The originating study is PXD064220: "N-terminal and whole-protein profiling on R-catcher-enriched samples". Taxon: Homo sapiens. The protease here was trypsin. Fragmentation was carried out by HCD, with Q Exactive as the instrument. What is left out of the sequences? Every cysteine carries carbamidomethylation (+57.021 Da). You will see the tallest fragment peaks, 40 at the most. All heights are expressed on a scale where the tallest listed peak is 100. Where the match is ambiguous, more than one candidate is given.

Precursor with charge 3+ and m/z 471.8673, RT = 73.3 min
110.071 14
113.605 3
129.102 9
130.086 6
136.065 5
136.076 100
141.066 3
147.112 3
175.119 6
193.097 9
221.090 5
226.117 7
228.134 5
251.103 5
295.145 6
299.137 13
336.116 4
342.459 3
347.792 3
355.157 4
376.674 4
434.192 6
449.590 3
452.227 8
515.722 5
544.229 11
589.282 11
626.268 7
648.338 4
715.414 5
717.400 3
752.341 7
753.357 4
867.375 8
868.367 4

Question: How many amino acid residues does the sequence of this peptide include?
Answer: Residues: 10.

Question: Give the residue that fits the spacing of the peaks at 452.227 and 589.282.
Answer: The residue mass of histidine (H) is 137.059, which matches the gap of 137.055.

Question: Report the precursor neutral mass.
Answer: 1412.580 Da, found by subtracting 1.00728 from the m/z and multiplying the difference by 3.

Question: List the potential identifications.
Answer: YYGYDYHNYR
Conf.: secure

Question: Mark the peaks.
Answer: y1 = 175.119; y3 = 452.227; y4 = 589.282; y4²⁺ = 295.145; y5 = 752.341; y5²⁺ = 376.674; y6 = 867.375; y6²⁺ = 434.192; y7²⁺ = 515.722; y8²⁺ = 544.229; a2 = 299.137; int(YG-CO) = 193.097; int(YG) = 221.090; int(GYD) = 336.116; imm. H = 110.071; imm. Y = 136.076